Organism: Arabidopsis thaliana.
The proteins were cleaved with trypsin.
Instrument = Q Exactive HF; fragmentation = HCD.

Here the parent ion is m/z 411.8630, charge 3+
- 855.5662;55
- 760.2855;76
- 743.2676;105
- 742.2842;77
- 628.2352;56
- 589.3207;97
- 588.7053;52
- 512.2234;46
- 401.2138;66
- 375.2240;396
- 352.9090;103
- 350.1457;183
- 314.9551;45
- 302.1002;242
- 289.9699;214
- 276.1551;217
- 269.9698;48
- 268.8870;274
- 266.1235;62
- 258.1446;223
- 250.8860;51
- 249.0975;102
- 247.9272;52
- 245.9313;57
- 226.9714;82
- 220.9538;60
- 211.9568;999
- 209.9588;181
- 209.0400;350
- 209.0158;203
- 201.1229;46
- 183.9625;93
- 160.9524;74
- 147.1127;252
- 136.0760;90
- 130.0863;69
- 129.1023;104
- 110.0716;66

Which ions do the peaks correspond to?
147.11 is y1 +K, 276.16 is y2 +E, 375.22 is y3 +V, 589.32 is y5 +DV, 266.12 is b2 +QH, 760.29 is b6, 129.10 is y1-H2O, 130.09 is y1-NH3, 258.14 is y2-H2O, 249.10 is b2-NH3, 350.15 is b3-NH3, 512.22 is b4-H2O, 628.24 is b5-NH3, 742.28 is b6-H2O, 743.27 is b6-NH3, 110.07 is imm H, 136.08 is imm Y

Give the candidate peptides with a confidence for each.
QHTYDDVVEK
Certainty: very high
Other candidates: none found

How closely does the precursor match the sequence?
The mass error is -0.1 ppm, as the calculated m/z is 411.8631.

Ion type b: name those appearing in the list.
b2 and b6.

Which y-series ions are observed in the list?
y1, y2, y3 and y5.

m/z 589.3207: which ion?
The signal at m/z 589.3207 is annotated y5: the last 5 residues (DVVEK), charge 1+.